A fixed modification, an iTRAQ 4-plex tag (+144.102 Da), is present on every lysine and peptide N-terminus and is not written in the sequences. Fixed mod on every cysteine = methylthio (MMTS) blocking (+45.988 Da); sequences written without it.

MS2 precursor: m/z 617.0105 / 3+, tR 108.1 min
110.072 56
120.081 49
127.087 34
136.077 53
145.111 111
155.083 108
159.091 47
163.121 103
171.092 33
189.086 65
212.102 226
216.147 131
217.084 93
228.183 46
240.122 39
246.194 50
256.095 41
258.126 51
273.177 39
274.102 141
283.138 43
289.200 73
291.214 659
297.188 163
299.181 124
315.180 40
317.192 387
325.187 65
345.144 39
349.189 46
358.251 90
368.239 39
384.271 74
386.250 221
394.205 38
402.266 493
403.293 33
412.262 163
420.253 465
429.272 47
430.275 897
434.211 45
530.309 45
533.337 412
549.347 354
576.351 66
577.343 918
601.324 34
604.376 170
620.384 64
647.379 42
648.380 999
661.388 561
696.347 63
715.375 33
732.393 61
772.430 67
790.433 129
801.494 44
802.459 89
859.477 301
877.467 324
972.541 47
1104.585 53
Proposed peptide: ATLFAPGGISEGALEK
Confidence: 99%
PTMs: only the fixed ones
Elemental formula: C78[13C]6H137N19[15N]2O25
Calculated monoisotopic mass: 1848.0236 Da
Mass error: -7.6 ppm
Backbone bonds with an ion: 15 of 15
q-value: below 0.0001
Species: Acidithiobacillus ferrooxidans
Precursor neutral mass: 1848.010 Da
Annotated peaks: 648.380 b5 | 577.343 b4 | 430.275 b3 | 291.214 y1 | 661.388 y5 | 420.253 y2 | 533.337 y3 | 317.192 b2 | 549.347 a4 | 877.467 y7 | 859.477 b8 | 212.102 int PGG | 604.376 y4 | 412.262 b3-H2O | 274.102 int SEG | 216.147 b1 | 790.433 y6 | 299.181 b2-H2O | 802.459 b7 | 289.200 a2 | 772.430 y6-H2O | 325.187 int PGGI | 620.384 a5 | 1104.585 y10 | 120.081 F immonium | 972.541 y8-H2O | 283.138 int APGG | 601.324 y11(2+)

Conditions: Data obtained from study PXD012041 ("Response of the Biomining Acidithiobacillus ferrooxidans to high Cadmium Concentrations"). Organism of origin: Acidithiobacillus ferrooxidans ATCC 53993. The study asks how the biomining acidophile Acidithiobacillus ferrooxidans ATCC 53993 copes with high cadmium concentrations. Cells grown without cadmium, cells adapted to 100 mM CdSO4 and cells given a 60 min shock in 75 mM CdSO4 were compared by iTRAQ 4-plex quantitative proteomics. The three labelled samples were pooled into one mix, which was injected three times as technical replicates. Experimental condition: strain: ATCC 53993; material: cells; itraq mix: control (114), adapted to 100 mM CdSO4 (115), 60 min shock in 75 mM CdSO4 (116). Protease for the digest: trypsin. Data acquired on TripleTOF 5600.